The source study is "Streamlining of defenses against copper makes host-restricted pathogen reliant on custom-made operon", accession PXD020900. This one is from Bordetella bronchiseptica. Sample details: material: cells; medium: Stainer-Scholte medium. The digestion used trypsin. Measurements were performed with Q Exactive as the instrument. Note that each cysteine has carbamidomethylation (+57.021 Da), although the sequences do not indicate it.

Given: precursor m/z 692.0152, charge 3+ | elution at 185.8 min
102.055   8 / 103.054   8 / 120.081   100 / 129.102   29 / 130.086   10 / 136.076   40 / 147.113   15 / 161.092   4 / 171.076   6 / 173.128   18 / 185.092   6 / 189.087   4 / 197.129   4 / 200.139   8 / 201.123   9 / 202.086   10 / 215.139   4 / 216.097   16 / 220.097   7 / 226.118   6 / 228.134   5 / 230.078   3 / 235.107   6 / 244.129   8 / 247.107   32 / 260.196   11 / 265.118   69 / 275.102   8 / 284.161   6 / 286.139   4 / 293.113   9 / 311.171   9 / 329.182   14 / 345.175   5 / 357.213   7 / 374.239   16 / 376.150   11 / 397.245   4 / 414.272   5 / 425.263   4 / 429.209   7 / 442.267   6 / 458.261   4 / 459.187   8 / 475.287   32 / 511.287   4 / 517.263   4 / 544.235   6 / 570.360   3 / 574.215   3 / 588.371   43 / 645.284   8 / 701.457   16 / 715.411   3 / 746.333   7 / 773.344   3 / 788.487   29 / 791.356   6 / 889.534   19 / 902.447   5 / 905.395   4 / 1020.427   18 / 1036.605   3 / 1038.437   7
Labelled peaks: 102.055: a1, 120.081: imm(F), 129.102: y1-H2O, 130.086: y1-NH3, 136.076: imm(Y), 147.113: y1, 161.092: internal TS-CO, 171.076: internal TS-H2O, 173.128: internal SI-CO, 189.087: internal TS, 197.129: internal LT-H2O, 200.139: internal KA, 201.123: internal SI, 215.139: internal LT, 216.097: internal TN, 228.134: internal NI, 230.078: internal ND, 244.129: internal DK, 260.196: y2, 265.118: a2, 275.102: b2-H2O, 293.113: b2, 311.171: internal LTN-H2O, 329.182: internal LTN, 345.175: internal TDK, 357.213: y3-NH3, 374.239: y3, 376.150: b3-H2O, 429.209: internal DKAN, 442.267: internal ILTN, 458.261: y4-NH3, 475.287: y4, 570.360: y5-H2O, 588.371: y5, 701.457: y6, 788.487: y7, 791.356: b7-H2O, 889.534: y8, 905.395: b8-H2O, 1020.427: b9-H2O, 1036.605: y9, 1038.437: b9
Hits:
1. EYTTDKANDFTSILTNIK (firm, 99%)
Modified residues: none
Molecular formula: C91H144N22O33
Calculated mass: 2073.0266 Da
Mass error: -1.4 ppm
From protein: Receptor family ligand-binding protein (L490_1822, A0ABR4RCL6)
Residues: 232-249
Stretches of unproven order: E1-Y2, T3-D9